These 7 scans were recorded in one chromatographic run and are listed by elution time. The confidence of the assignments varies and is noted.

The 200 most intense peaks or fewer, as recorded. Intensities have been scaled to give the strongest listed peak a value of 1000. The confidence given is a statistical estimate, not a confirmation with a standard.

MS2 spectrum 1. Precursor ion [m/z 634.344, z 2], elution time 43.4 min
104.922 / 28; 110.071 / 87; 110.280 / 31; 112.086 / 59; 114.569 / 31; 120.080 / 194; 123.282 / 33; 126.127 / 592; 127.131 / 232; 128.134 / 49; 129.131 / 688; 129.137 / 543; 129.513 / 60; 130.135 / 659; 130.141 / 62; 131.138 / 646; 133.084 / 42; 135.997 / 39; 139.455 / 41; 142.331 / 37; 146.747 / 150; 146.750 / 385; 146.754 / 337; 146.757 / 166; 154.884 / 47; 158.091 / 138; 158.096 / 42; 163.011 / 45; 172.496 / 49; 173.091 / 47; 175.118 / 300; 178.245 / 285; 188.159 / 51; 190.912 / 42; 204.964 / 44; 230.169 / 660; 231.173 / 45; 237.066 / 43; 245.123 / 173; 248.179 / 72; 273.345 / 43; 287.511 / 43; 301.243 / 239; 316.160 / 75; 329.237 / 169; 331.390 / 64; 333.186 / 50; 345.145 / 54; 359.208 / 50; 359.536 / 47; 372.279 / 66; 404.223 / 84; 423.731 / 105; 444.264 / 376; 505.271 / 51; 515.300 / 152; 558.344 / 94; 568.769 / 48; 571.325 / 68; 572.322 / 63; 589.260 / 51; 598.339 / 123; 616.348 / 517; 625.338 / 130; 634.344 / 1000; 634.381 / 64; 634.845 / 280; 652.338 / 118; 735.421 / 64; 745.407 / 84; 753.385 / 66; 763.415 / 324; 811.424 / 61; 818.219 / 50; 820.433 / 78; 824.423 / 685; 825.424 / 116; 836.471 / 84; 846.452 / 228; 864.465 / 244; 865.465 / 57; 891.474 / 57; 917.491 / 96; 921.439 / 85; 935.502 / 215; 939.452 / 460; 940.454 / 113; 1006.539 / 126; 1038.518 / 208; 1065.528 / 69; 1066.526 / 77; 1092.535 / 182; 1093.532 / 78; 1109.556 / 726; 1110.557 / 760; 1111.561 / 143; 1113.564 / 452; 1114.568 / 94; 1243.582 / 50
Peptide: [TMT6plex]-VN[Deamidated]ATFTAASR (99%)
Modified residues: a TMT 6/10/11-plex tag on the N-terminus and deamidation on N2
Matched intensity: 65%
Backbone bonds with an ion: 9 of 9
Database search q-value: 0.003
What each peak is: y1 (175.118), y3 (333.186), y4 (404.223), y5 (505.271), y6 (652.338), y7 (753.385), y8 (824.423), y9 (939.452), b1 (329.237), b2 (444.264), b3 (515.300), b4 (616.348), b5 (763.415), b6 (864.465), b7 (935.502), b8 (1006.539), y1-17 (158.091), y2-17 (245.123), y3-17 (316.160), y9-18 (921.439), b4-18 (598.339), b5-18 (745.407), b6-18 (846.452), b7-18 (917.491), a1 (301.243), a5 (735.421), a6 (836.471), prec-18^2 (625.338), prec^2 (634.344), int AT (173.091), Imm-R-17 (112.086), Imm-F (120.080), whole tag (230.169), reporter ion (126.127), reporter ion (127.131), reporter ion (128.134), reporter ion (129.131), reporter ion (129.137), reporter ion (130.135), reporter ion (130.141), reporter ion (131.138), whole tag+i (231.173), prec^2+i (634.845), y8+i (825.424), b6+i (865.465), y9+i (940.454)

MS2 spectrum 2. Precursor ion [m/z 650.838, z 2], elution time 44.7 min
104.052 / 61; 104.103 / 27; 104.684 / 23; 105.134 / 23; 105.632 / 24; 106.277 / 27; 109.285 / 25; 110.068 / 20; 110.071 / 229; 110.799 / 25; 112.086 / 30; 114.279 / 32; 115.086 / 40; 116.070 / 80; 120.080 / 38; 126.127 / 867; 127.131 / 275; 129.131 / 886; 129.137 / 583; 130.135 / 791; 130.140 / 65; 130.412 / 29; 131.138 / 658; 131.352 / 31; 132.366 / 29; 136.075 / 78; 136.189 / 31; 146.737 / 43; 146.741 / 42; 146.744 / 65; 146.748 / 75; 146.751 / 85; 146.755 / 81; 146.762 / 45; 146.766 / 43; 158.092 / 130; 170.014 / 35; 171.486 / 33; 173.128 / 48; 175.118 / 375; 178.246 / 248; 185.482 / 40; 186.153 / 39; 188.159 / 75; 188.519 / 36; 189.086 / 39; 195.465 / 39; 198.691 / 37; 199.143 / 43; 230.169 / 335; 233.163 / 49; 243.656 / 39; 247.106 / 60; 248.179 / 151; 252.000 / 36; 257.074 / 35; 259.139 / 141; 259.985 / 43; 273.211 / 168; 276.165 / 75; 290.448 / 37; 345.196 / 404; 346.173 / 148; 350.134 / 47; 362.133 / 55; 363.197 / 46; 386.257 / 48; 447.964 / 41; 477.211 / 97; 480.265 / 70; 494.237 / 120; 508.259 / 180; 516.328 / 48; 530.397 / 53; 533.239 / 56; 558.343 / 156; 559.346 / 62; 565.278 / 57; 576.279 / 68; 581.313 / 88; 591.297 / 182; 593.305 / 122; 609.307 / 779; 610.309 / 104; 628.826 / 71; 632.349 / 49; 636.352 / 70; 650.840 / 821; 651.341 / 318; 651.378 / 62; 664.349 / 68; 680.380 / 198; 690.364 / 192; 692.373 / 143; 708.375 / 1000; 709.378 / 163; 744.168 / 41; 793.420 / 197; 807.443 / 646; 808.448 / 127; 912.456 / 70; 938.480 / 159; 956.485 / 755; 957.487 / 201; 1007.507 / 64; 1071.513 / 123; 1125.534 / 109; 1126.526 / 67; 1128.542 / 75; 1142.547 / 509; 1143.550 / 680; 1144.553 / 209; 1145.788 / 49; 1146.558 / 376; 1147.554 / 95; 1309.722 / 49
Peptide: [TMT6plex]-N[Deamidated]YTVVMSTR (99%)
Modified residues: a TMT 6/10/11-plex tag on the N-terminus and deamidation on N1
Matched intensity: 69%
Backbone bonds with an ion: 8 of 8
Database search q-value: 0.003
What each peak is: y1 (175.118), y2 (276.165), y3 (363.197), y4 (494.237), y5 (593.305), y6 (692.373), y7 (793.420), y8 (956.485), b1 (345.196), b2 (508.259), b3 (609.307), b4 (708.375), b5 (807.443), b6 (938.480), y1-17 (158.092), y2-17 (259.139), y3-17 (346.173), y4-17 (477.211), y5-17 (576.279), b3-18 (591.297), b4-18 (690.364), b7-18 (1007.507), a2 (480.265), a3 (581.313), a4 (680.380), prec^2 (650.840), int ST (189.086), int VV (199.143), Imm-M (104.052), Imm-R-17 (112.086), Imm-Y (136.075), whole tag (230.169), reporter ion (126.127), reporter ion (127.131), reporter ion (129.131), reporter ion (129.137), reporter ion (130.135), reporter ion (130.140), reporter ion (131.138), b3+i (610.309), prec^2+i (651.341), b4+i (709.378), b5+i (808.448), y8+i (957.487)

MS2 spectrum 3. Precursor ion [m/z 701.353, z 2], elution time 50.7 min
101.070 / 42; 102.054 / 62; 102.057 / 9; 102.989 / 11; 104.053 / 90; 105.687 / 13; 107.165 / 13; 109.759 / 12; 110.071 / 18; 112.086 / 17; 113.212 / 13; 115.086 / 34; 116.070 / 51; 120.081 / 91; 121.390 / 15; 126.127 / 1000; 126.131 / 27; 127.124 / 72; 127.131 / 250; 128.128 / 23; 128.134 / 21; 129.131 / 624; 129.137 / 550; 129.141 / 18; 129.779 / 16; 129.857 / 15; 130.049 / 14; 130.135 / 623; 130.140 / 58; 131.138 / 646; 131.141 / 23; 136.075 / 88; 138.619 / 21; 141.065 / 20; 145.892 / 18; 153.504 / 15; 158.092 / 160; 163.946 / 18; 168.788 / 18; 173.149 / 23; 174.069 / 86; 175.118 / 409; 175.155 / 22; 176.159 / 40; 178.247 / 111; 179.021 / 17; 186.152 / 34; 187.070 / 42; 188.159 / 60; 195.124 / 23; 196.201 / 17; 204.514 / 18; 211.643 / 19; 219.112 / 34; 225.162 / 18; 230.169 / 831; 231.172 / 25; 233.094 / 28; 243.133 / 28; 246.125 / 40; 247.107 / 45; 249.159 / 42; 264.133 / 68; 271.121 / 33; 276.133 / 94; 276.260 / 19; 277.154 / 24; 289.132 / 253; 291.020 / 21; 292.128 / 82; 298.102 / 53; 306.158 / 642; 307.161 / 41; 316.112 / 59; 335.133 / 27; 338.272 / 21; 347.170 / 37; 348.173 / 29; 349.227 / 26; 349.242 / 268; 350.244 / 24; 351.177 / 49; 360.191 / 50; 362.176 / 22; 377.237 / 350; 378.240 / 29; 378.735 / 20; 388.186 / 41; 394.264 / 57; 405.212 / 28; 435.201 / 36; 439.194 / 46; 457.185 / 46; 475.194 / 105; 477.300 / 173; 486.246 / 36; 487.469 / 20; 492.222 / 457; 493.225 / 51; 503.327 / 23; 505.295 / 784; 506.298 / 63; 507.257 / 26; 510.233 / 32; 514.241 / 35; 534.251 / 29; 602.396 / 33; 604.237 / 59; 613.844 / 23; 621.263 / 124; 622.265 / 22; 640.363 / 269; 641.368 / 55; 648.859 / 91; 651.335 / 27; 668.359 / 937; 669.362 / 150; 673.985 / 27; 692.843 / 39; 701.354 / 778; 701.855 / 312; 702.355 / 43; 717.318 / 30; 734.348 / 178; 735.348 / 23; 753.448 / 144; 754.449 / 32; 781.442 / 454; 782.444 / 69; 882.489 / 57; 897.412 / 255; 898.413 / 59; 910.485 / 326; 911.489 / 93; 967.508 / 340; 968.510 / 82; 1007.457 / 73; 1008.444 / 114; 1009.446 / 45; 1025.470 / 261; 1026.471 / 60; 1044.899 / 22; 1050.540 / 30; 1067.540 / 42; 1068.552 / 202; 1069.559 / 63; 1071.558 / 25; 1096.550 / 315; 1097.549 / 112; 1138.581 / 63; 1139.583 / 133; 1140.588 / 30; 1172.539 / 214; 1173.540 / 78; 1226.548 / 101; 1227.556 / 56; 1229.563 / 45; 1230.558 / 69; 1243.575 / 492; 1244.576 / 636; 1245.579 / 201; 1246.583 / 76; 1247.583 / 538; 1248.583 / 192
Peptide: [TMT6plex]-FQYIEGEMR (99%)
Modified residues: a TMT 6/10/11-plex tag on the N-terminus
Matched intensity: 76%
Backbone bonds with an ion: 8 of 8
What each peak is: y1 (175.118), y2 (306.158), y3 (435.201), y4 (492.222), y5 (621.263), y6 (734.348), y7 (897.412), y8 (1025.470), b1 (377.237), b2 (505.295), b3 (668.359), b4 (781.442), b5 (910.485), b6 (967.508), b7 (1096.550), y1-17 (158.092), y2-17 (289.132), y4-17 (475.194), y5-17 (604.237), y6-17 (717.318), y8-18 (1007.457), y8-17 (1008.444), b3-17 (651.335), a1 (349.242), a2 (477.300), a3 (640.363), a4 (753.448), a5 (882.489), a7 (1068.552), prec-17^2 (692.843), prec^2 (701.354), int EG (187.070), int IE (243.133), int YI-28 (249.159), int QY-28 (264.133), int YI (277.154), int QY (292.128), int EGE-18 (298.102), int EGE (316.112), int QYI (405.212), int QYIE (534.251), Imm-Q (101.070), Imm-E (102.054), Imm-M (104.053), Imm-R-17 (112.086), Imm-F (120.081), Imm-Y (136.075), whole tag (230.169), reporter ion (126.127), reporter ion (126.131), reporter ion (127.124), reporter ion (127.131), reporter ion (128.128), reporter ion (128.134), reporter ion (129.131), reporter ion (129.137), reporter ion (129.141), reporter ion (130.135), reporter ion (130.140), reporter ion (131.138), reporter ion (131.141), whole tag+i (231.172), y2+i (307.161), a1+i (350.244), b1+i (378.240), y4+i (493.225), b2+i (506.298), y5+i (622.265), a3+i (641.368), b3+i (669.362), prec^2+i (701.855), prec^2+2i (702.355), y6+i (735.348), a4+i (754.449), b4+i (782.444), y7+i (898.413), b5+i (911.489), b6+i (968.510), y8-17+i (1009.446), y8+i (1026.471), a7+i (1069.559), b7+i (1097.549)

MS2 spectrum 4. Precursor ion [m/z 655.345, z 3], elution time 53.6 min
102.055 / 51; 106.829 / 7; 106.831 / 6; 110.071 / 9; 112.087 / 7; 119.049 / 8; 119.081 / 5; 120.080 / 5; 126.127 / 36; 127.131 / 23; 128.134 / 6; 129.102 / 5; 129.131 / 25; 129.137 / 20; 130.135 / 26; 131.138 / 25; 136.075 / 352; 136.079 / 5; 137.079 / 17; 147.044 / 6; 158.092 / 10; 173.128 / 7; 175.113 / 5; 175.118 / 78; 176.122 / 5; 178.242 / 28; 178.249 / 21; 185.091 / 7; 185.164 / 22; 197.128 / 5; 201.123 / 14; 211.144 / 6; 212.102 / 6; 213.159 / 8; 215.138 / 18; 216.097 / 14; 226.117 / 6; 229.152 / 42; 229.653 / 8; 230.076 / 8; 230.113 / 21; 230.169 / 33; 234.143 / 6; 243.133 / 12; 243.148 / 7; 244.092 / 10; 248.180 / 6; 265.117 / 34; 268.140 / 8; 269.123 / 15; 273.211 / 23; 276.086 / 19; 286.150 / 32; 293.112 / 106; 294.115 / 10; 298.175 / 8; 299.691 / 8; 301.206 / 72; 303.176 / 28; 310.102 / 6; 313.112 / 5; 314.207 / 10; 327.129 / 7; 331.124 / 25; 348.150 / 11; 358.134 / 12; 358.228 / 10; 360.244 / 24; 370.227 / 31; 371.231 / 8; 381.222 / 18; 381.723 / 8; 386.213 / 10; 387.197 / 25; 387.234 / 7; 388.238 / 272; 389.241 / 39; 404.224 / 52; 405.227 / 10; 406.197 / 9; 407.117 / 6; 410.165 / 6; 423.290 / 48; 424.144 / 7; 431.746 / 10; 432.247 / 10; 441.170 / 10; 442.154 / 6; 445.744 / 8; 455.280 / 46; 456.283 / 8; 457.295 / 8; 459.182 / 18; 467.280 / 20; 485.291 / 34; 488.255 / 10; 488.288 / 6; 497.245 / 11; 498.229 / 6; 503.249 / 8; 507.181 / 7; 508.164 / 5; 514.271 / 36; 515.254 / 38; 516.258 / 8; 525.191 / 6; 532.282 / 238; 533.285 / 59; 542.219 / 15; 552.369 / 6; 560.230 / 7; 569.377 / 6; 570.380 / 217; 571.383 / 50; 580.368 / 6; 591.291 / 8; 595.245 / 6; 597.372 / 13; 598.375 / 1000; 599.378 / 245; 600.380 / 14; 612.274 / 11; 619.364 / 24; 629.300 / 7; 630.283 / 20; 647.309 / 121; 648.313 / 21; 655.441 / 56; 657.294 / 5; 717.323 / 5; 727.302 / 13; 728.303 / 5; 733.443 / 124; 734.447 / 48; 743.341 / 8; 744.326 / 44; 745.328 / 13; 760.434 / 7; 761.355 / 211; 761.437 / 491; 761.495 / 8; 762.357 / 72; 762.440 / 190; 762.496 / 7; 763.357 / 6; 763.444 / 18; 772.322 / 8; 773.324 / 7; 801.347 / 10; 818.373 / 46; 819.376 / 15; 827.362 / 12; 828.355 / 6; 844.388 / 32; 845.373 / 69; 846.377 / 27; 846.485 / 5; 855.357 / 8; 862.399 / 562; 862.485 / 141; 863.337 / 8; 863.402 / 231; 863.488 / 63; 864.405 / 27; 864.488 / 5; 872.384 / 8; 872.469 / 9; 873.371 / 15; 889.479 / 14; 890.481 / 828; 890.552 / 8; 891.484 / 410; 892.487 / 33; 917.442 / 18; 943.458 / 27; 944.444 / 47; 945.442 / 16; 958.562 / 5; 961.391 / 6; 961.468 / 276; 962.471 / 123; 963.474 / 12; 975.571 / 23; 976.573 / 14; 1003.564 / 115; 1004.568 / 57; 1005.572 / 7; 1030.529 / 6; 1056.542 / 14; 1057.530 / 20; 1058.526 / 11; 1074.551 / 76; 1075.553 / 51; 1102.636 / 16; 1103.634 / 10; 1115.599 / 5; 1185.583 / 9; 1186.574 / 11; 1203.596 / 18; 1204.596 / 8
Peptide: [TMT6plex]-ASPIYELVTNN[Deamidated]QTQR (99%)
Modified residues: a TMT 6/10/11-plex tag on the N-terminus and deamidation on N11
Matched intensity: 90%
Backbone bonds with an ion: 14 of 14
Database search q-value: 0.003
What each peak is: y1 (175.118), y2 (303.176), y3 (404.224), y4 (532.282), y5 (647.309), y6 (761.355), y7 (862.399), y8 (961.468), y9 (1074.551), y10 (1203.596), b1 (301.206), b2 (388.238), b3 (485.291), b4 (598.375), b5 (761.437), b6 (890.481), b7 (1003.564), b8 (1102.636), y1-17 (158.092), y2-17 (286.150), y3-18 (386.213), y3-17 (387.197), y4-18 (514.271), y4-17 (515.254), y5-18 (629.300), y5-17 (630.283), y6-18 (743.341), y6-17 (744.326), y7-18 (844.388), y7-17 (845.373), y8-18 (943.458), y8-17 (944.444), y9-18 (1056.542), y9-17 (1057.530), y10-18 (1185.583), y10-17 (1186.574), b2-18 (370.227), b3-18 (467.280), b4-18 (580.368), b6-18 (872.469), a1 (273.211), a2 (360.244), a3 (457.295), a4 (570.380), a5 (733.443), a6 (862.485), a7 (975.571), int VT-28 (173.128), int SP (185.091), int LV-28 (185.164), int VT (201.123), int PI (211.144), int QT-18 (212.102), int LV (213.159), int EL-28 (215.138), int TN (216.097), int NN[Deamidated] (230.076), int QT (230.113), int EL (243.133), int N[Deamidated]Q (244.092), int YE-28 (265.117), int YE (293.112), int SPI (298.175), int TNN[Deamidated]-18 (313.112), int LVT (314.207), int TNN[Deamidated] (331.124), int NN[Deamidated]Q (358.134), int IYE (406.197), int TNN[Deamidated]Q (459.182), int PIYE (503.249), Imm-E (102.055), Imm-R-17 (112.087), Imm-Y (136.075), whole tag (230.169), reporter ion (126.127), reporter ion (127.131), reporter ion (128.134), reporter ion (129.131), reporter ion (129.137), reporter ion (130.135), reporter ion (131.138), Imm-Y+i (137.079), y1+i (176.122), int YE+i (294.115), b2-18+i (371.231), b2+i (389.241), y3+i (405.227), y4-17+i (516.258), y4+i (533.285), a4+i (571.383), b4+i (599.378), b4+2i (600.380), y5+i (648.313), a5+i (734.447), y6-17+i (745.328), y6+i (762.357), b5+i (762.440), y6+2i (763.357), b5+2i (763.444), y7-17+i (846.377), y7+i (863.402), a6+i (863.488), y7+2i (864.405), a6+2i (864.488), b6+i (891.484), b6+2i (892.487), y8-17+i (945.442), y8+i (962.471), y8+2i (963.474), a7+i (976.573), b7+i (1004.568), b7+2i (1005.572), y9-17+i (1058.526), y9+i (1075.553), b8+i (1103.634), y10+i (1204.596)

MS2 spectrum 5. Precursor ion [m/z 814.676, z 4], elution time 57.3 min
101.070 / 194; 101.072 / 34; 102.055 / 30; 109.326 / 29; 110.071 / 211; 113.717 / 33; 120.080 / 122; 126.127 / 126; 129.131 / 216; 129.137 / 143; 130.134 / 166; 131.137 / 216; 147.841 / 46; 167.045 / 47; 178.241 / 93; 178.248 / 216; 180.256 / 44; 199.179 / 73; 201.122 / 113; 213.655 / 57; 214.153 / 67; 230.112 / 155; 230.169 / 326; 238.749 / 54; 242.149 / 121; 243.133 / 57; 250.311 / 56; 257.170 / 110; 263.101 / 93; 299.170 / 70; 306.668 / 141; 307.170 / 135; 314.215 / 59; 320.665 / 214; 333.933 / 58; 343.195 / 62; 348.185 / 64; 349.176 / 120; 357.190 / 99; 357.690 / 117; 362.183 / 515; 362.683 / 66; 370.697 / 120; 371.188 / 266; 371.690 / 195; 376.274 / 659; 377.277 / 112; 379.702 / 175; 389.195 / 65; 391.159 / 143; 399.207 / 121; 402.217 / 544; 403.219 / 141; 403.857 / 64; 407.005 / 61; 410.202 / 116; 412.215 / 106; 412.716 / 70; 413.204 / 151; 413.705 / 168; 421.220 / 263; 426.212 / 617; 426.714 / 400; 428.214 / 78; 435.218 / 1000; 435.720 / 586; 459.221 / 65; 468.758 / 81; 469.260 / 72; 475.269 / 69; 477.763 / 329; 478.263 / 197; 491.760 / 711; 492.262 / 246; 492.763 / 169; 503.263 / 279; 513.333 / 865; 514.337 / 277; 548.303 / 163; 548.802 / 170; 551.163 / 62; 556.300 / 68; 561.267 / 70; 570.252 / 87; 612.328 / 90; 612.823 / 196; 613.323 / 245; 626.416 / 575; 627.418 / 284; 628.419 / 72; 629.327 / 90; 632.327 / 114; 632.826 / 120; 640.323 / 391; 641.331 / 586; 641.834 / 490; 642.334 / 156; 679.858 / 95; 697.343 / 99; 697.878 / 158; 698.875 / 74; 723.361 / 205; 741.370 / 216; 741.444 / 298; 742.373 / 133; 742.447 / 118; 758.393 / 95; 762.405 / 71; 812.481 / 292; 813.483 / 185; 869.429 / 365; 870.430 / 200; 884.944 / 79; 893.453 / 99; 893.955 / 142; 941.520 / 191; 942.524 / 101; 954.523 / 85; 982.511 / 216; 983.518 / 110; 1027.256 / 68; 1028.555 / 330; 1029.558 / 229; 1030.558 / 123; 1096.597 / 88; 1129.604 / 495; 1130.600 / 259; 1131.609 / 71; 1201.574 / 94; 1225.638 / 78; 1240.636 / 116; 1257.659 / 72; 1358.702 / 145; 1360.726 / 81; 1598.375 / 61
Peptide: [TMT6plex]-GDTHTQILEGLQFN[Deamidated]LTQTSEADIHK[TMT6plex] (55%) or [TMT6plex]-GDTHTQILEGLQ[Deamidated]FNLTQTSEADIHK[TMT6plex] (40%)
The peaks do not settle the modification site.
What each peak is (top candidate): y1 (376.274), y2 (513.333), y2^2 (257.170), y3 (626.416), y4 (741.444), y5 (812.481), y6 (941.520), y7 (1028.555), y8 (1129.604), y9 (1257.659), y10 (1358.702), y10^2 (679.858), b2 (402.217), b3 (503.263), b4 (640.323), b4^2 (320.665), b5 (741.370), b5^2 (371.188), b6 (869.429), b6^2 (435.218), b7 (982.511), b7^2 (491.760), b8^2 (548.303), b9^2 (612.823), b10^2 (641.331), b11^2 (697.878), y8-18^2 (556.300), y9-17 (1240.636), b5-18 (723.361), b5-18^2 (362.183), b6-18^2 (426.212), b10-18^2 (632.327), b10-17^2 (632.826), a3 (475.269), a4 (612.328), a7 (954.523), int QI-28 (214.153), int TQ (230.112), int QI (242.149), int LE (243.133), int FN[Deamidated] (263.101), int GLQ (299.170), int TQI (343.195), int QFN[Deamidated] (391.159), int EGLQ (428.214), Imm-Q (101.070), Imm-E (102.055), Imm-H (110.071), Imm-F (120.080), whole tag (230.169), reporter ion (126.127), reporter ion (129.131), reporter ion (129.137), reporter ion (130.134), reporter ion (131.137), b5-18^2+i (362.683), b5^2+i (371.690), y1+i (377.277), b2+i (403.219), b6-18^2+i (426.714), b6^2+i (435.720), b7^2+i (492.262), b7^2+2i (492.763), y2+i (514.337), b8^2+i (548.802), b9^2+i (613.323), y3+i (627.418), y3+2i (628.419), b10^2+i (641.834), b10^2+2i (642.334), b5+i (742.373), y4+i (742.447), y5+i (813.483), b6+i (870.430), y6+i (942.524), b7+i (983.518), y7+i (1029.558), y7+2i (1030.558), y8+i (1130.600), y8+2i (1131.609)

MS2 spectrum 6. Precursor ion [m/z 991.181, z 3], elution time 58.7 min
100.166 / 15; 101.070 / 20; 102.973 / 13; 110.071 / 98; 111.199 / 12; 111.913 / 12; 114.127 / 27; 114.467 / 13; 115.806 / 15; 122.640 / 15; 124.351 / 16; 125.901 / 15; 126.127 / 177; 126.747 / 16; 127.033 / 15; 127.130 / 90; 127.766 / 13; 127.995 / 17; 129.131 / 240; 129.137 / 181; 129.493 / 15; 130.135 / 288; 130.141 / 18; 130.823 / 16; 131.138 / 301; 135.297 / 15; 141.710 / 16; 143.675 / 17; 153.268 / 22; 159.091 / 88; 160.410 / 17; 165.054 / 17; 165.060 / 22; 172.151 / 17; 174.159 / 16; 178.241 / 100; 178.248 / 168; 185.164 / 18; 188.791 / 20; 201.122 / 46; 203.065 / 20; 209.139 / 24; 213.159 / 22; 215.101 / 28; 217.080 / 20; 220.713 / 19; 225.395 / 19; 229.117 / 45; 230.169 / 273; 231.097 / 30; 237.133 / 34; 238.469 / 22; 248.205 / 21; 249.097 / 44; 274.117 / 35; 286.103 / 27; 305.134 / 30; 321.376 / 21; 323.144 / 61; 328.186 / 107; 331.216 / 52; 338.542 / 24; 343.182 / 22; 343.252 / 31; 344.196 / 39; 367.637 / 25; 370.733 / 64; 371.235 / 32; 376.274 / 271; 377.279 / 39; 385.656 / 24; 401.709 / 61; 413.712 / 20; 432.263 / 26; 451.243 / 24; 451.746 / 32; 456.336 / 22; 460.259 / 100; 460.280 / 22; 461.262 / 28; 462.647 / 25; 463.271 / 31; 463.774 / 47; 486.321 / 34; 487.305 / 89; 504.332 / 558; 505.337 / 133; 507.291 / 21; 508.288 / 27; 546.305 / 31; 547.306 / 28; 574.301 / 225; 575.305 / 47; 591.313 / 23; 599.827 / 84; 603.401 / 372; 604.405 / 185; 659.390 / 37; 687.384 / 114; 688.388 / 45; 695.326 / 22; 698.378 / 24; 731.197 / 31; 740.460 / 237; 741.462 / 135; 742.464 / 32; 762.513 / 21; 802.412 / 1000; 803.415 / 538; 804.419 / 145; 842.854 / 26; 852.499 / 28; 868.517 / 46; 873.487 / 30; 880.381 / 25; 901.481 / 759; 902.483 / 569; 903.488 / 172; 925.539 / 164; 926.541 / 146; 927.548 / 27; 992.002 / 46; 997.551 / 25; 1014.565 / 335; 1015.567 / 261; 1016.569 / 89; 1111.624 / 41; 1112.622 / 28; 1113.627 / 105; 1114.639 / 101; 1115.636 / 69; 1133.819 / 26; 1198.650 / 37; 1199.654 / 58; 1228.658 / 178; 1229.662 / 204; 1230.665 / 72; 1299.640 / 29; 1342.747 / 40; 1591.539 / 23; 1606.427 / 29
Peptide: [TMT6plex]-TENLDVIVN[Deamidated]ISDTESWGQHVQK[TMT6plex] (98%)
Modified residues: a TMT 6/10/11-plex tag on the N-terminus, deamidation on N9 and a TMT 6/10/11-plex tag on K22
Matched intensity: 85%
Backbone bonds with an ion: 17 of 21
What each peak is: y1 (376.274), y2 (504.332), y3 (603.401), y4 (740.460), y4^2 (370.733), y5 (868.517), y6 (925.539), y6^2 (463.271), y7 (1111.624), y8 (1198.650), y8^2 (599.827), b1 (331.216), b2 (460.259), b3 (574.301), b4 (687.384), b5 (802.412), b6 (901.481), b7 (1014.565), b8 (1113.627), b9 (1228.658), y2-18 (486.321), y2-17 (487.305), y8-17^2 (591.313), a2 (432.263), a3 (546.305), a4 (659.390), a6 (873.487), int VI-28 (185.164), int IS (201.122), int SD (203.065), int HV-28 (209.139), int VI (213.159), int DV (215.101), int DT (217.080), int LD (229.117), int TE (231.097), int HV (237.133), int SW (274.117), int GQH (323.144), int LDV (328.186), Imm-Q (101.070), Imm-H (110.071), Imm-W (159.091), whole tag (230.169), reporter ion (126.127), reporter ion (127.130), reporter ion (129.131), reporter ion (129.137), reporter ion (130.135), reporter ion (130.141), reporter ion (131.138), y4^2+i (371.235), y1+i (377.279), b2+i (461.262), y2+i (505.337), b3+i (575.305), y3+i (604.405), b4+i (688.388), y4+i (741.462), y4+2i (742.464), b5+i (803.415), b5+2i (804.419), b6+i (902.483), b6+2i (903.488), y6+i (926.541), y6+2i (927.548), b7+i (1015.567), b7+2i (1016.569), y7+i (1112.622), b8+i (1114.639), b8+2i (1115.636), b9+i (1229.662), b9+2i (1230.665)

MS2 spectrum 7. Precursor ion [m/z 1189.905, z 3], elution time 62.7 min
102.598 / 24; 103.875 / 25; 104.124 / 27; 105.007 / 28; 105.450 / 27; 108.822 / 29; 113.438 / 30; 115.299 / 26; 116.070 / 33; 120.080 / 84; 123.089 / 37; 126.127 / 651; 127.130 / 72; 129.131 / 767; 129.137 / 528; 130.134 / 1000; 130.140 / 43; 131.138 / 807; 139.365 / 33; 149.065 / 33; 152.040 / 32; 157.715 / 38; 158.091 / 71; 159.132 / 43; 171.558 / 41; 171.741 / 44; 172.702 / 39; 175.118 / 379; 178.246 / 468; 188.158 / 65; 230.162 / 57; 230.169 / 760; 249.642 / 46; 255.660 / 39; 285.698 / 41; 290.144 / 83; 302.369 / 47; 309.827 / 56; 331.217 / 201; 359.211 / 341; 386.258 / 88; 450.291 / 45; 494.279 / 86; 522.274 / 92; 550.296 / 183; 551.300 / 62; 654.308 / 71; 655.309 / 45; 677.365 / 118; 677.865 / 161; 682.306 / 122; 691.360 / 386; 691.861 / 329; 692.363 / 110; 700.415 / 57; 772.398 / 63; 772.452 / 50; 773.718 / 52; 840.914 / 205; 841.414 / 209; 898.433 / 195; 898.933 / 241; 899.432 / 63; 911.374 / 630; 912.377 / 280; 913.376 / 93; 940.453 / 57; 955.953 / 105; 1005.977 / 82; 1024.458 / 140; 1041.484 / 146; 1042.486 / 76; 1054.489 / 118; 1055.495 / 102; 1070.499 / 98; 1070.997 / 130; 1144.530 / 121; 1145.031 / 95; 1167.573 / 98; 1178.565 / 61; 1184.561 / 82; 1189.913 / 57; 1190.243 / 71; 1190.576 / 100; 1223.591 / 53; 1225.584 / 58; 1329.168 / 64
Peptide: [TMT6plex]-EYC[Carbamidomethyl]NDLK[TMT6plex]PSDN[Deamidated]N[Deamidated]TEFLLNFNEFIDR (75%) or [TMT6plex]-EYC[Carbamidomethyl]NDLK[TMT6plex]PSDNN[Deamidated]TEFLLNFNEFIDR as its M+1 isotope (25%)
What each peak is (top candidate): y1 (175.118), y2 (290.144), y4 (550.296), y7 (940.453), y8 (1054.489), y9 (1167.573), y20^2 (1329.168), y24^3 (1070.499), b1 (359.211), b2 (522.274), b3 (682.306), b5 (911.374), b6 (1024.458), b7^2 (691.360), b10^2 (840.914), b11^2 (898.433), b12^2 (955.953), b15^2 (1144.530), y1-17 (158.091), a1 (331.217), a2 (494.279), a3 (654.308), prec^3 (1189.913), int NDLK[TMT6plex] (700.415), Imm-F (120.080), whole tag (230.169), reporter ion (126.127), reporter ion (127.130), reporter ion (129.131), reporter ion (129.137), reporter ion (130.134), reporter ion (130.140), reporter ion (131.138), y4+i (551.300), a3+i (655.309), b7^2+i (691.861), b7^2+2i (692.363), b10^2+i (841.414), b11^2+i (898.933), b11^2+2i (899.432), b5+i (912.377), b5+2i (913.376), y8+i (1055.495), b15^2+i (1145.031), prec^3+i (1190.243), prec^3+2i (1190.576)

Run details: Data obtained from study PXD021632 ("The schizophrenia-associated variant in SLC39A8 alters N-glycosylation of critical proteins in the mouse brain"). Cortex lysed in SDS, S-trap tryptic digestion, N-glycopeptide enrichment by HILIC and multi-lectin (ConA, WGA, RCA120), PNGase F deglycosylation, TMT 10-plex labelling, high-pH fractionation into 15 fractions, Orbitrap Fusion Lumos LC-MS/MS. Sample details: organism: Mus musculus; material: cerebral cortex; time: adult; extract: N-glycopeptides (HILIC and multi-lectin enrichment, PNGase F deglycosylated); fraction: 8. Digestion was done with trypsin. Instrument = Orbitrap Fusion Lumos; fragmentation = HCD.